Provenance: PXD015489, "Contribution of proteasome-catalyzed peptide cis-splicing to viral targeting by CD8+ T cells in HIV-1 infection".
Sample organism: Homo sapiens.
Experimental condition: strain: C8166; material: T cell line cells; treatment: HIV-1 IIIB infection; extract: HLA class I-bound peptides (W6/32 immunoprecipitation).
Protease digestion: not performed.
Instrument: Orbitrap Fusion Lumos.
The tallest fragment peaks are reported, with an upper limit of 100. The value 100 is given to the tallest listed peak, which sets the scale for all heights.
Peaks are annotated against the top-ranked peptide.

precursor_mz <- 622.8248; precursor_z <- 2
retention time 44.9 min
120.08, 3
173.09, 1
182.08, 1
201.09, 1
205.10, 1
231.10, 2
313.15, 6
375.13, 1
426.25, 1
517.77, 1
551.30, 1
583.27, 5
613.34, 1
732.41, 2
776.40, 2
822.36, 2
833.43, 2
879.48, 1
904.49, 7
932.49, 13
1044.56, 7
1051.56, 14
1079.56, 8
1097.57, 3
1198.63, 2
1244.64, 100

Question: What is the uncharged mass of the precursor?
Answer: The neutral mass is 1243.635 Da, from (m/z − 1.00728) × 2.

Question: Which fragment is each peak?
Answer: {"120.08": "immonium F", "173.09": "a(2)", "201.09": "b(2)", "313.15": "y(2)", "613.34": "b(5)", "776.40": "b(6)", "833.43": "b(7)", "904.49": "a(8)", "932.49": "b(8)", "1044.56": "y(8)", "1051.56": "a(9)", "1079.56": "b(9)", "1244.64": "precursor"}

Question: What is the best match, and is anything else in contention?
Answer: AEQRKYGVFF, probability 99%

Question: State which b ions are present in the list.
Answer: b2, b5, b6, b7, b8 and b9.

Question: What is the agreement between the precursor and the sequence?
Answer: Expected m/z 622.8248; deviation +0.1 ppm.

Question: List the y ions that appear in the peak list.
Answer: y2 and y8.

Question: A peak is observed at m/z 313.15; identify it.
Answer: m/z 313.15 = y(2); the last 2 residues (FF), charge 1+.